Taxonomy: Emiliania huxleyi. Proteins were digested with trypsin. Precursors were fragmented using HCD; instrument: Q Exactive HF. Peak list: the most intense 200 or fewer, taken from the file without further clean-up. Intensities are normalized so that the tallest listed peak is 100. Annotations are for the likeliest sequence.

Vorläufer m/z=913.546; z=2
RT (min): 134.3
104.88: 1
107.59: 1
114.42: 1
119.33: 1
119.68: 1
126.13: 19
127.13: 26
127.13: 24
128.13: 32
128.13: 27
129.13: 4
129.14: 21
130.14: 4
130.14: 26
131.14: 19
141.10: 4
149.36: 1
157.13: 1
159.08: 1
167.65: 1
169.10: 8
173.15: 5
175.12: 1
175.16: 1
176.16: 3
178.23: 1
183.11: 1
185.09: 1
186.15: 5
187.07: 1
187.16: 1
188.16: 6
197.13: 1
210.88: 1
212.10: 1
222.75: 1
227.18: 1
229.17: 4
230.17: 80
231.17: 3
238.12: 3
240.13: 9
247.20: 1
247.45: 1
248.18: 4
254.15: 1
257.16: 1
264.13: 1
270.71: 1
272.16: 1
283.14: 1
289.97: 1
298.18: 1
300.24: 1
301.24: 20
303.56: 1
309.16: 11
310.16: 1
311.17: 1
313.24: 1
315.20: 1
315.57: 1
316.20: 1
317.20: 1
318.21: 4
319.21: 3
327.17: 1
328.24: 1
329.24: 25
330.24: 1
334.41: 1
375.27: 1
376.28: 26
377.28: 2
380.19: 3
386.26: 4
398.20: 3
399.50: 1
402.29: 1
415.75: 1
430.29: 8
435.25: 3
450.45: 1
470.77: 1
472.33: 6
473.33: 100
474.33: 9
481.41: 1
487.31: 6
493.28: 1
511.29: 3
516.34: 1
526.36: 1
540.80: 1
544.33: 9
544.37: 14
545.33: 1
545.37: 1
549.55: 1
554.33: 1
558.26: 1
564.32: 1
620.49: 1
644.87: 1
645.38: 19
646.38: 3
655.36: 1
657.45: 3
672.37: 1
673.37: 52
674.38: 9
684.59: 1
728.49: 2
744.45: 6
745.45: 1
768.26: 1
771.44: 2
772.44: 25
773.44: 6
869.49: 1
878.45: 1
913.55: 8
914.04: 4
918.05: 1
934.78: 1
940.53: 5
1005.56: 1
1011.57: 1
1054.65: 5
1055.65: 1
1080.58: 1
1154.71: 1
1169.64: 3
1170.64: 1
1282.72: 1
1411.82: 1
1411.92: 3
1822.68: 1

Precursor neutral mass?
1825.077 Da = 2 × (m/z − 1.00728).

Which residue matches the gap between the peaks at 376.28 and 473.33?
The distance between the peaks is 97.05, which fits the residue mass of proline (P), 97.05.

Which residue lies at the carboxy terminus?
Lysine, written K.

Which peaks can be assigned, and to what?
376.28 y1 +K[+229.1629]; 473.33 y2 +P; 544.37 y3 +A; 657.45 y4 +L; 728.49 y5 +A; 1054.65 y9; 329.24 b1 +[+229.1629]-V; 430.29 b2 +T; 487.31 b3 +G; 544.33 b4 +G; 673.37 b5 +E; 772.44 b6 +V; 869.49 b7 +P; 940.53 b8 +A; 1011.57 b9 +A; 1169.64 b11 +SA; 1282.72 b12 +L; 526.36 y3-H2O; 655.36 b5-H2O; 1080.58 b10-H2O; 301.24 a1; 402.29 a2; 516.34 a4; 645.38 a5; 744.45 a6; 913.55 parent 2+; 141.10 int(PA-CO); 159.08 int(TG); 169.10 int(PA); 187.07 int(GE); 197.13 int(VP); 240.13 int(PAA); 254.15 int(SAL-H2O); 272.16 int(SAL); 327.17 int(PAAS); 398.20 int(PAASA); 511.29 int(PAASAL); 230.17 intact tag; 126.13 reporter ion; 127.13 reporter ion; 127.13 reporter ion; 128.13 reporter ion; 128.13 reporter ion; 129.13 reporter ion; 129.14 reporter ion; 130.14 reporter ion; 130.14 reporter ion; 131.14 reporter ion; 231.17 intact tag isotope; 330.24 b1 isotope; 377.28 y1 isotope; 474.33 y2 isotope; 545.33 b4 isotope; 545.37 y3 isotope; 646.38 a5 isotope; 674.38 b5 isotope; 745.45 a6 isotope; 773.44 b6 isotope; 914.04 parent 2+ isotope; 1055.65 y9 isotope; 1170.64 b11 isotope

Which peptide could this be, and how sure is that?
#1 [+229.1629]-VTGGEVPAASALAPK[+229.1629] - almost certain, 99%

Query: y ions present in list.
y1, y2, y3, y4, y5 and y9.

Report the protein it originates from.
60S ribosomal protein L12 (EHUX00137_LOCUS29758, A0A7S3T149), residues 17 to 31; it is shared, with other genes numbering 1.